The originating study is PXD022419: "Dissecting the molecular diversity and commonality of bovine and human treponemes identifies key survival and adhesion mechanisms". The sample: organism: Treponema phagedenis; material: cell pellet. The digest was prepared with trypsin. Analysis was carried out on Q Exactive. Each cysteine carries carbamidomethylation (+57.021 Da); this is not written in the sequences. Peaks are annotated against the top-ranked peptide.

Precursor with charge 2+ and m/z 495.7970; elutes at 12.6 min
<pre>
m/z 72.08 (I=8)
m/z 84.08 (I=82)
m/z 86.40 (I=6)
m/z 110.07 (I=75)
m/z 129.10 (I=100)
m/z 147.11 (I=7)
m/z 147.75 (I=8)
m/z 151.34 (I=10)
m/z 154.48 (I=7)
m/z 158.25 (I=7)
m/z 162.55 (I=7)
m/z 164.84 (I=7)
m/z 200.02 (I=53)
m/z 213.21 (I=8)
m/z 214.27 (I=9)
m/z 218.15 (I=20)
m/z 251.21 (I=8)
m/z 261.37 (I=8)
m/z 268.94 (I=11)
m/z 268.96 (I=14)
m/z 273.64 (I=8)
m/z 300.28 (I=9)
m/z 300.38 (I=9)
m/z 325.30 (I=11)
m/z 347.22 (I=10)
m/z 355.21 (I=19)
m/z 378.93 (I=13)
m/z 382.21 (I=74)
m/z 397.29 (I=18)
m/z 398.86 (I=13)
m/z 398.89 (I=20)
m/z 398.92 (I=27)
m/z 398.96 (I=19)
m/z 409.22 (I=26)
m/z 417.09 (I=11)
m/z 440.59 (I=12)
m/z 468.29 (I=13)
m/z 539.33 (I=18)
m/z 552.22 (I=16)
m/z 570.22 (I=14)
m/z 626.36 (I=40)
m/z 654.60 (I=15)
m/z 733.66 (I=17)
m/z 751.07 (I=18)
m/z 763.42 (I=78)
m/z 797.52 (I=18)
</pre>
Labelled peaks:
147.11 y1 +K
218.15 y2 +A
355.21 y3 +H
468.29 y4 +L
539.33 y5 +A
626.36 y6 +S
763.42 y7 +H
382.21 y7 2+
129.10 y1-H2O
347.22 b3-H2O
409.22 int(HSAL)
72.08 immonium V
84.08 immonium K-NH3
110.07 immonium H
Peptide candidates:
* KVHSALHAK (high)
Modifications: none
Mass error: +2.4 ppm
Matched intensity: 57%
Cleavages seen: 7 of 8
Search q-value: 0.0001
From protein: DNA ligase (ligA, A0A0B7GSA1)
Position in protein: 468-476
Order taken from the database: K1-V2